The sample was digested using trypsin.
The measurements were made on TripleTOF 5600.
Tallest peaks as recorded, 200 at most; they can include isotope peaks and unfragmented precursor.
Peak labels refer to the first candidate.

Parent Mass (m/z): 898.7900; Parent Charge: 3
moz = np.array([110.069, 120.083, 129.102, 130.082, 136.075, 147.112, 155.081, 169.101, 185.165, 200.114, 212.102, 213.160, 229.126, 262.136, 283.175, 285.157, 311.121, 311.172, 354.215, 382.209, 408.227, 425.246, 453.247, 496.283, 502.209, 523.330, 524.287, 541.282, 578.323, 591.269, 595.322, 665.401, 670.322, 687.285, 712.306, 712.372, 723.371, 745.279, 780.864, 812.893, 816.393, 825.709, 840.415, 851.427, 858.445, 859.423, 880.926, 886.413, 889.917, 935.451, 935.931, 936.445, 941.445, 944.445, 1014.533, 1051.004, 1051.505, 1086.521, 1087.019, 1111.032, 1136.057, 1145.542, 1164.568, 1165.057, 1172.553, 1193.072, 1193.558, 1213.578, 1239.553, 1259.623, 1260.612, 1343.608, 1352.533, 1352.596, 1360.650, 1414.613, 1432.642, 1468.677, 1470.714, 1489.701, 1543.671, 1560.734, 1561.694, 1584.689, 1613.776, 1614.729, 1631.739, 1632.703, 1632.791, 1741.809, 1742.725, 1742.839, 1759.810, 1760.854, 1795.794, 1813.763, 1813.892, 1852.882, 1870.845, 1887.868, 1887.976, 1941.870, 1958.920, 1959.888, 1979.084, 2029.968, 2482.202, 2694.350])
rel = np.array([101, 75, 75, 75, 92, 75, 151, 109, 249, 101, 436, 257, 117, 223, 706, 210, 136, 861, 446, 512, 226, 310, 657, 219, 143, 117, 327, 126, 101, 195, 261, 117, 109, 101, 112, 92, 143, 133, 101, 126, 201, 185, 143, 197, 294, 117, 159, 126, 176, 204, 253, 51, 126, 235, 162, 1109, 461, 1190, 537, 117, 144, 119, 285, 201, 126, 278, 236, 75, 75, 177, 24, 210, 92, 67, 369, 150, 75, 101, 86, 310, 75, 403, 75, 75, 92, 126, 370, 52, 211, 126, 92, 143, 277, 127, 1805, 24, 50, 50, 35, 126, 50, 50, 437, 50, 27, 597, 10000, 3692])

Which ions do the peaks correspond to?
y1 +K 147.112, y2 +D 262.136, y5 +AEE 591.269, y9 1014.533, y10 +M 1145.542, y11 +N 1259.623, y12 +T 1360.650, y13 +E 1489.701, y14 +A 1560.734, y14^2 780.864, y15 +A 1631.739, y15^2 816.393, y16 +Q 1759.810, y17 +Q 1887.868, y17^2 944.445, y18 +A 1958.920, y19 +A 2029.968, y20^2 +A 1051.004, y21^2 +A 1086.521, y22^2 +V 1136.057, y23^2 +G 1164.568, y24^2 +G 1193.072, y25 +P 2482.202, b2 +VI 213.160, b6 523.330, b8 +AA 665.401, y1-H2O 129.102, y4-H2O 502.209, y8-H2O 840.415, y12-NH3 1343.608, y15-H2O 1613.776, y15-NH3 1614.729, y16-H2O 1741.809, y17-NH3 1870.845, y17-H2O^2 935.451, y17-NH3^2 935.931, y18-NH3 1941.870, a2 185.165, p 2694.350, PG internal 155.081, PGG internal 212.102, GGVA internal 285.157, PGGV internal 311.172, PGGVA internal 382.209, PGGVAA internal 453.247, y20^2+i 1051.505, y21^2+i 1087.019

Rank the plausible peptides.
1. VIPGGVAAAAQQAAETNMRPGLAEEDK: near certain

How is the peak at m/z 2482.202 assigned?
m/z 2482.202, ion y25, the last 25 residues (PGGVAAAAQQAAETNMRPGLAEEDK), charge 1+.

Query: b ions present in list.
b2, b6 and b8.

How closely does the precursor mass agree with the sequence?
The computed m/z is 898.7887; the error is therefore +1.4 ppm.

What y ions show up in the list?
y1, y2, y5, y9, y10, y11, y12, y13, y14, y15, y16, y17, y18, y19, y20, y21, y22, y23, y24 and y25.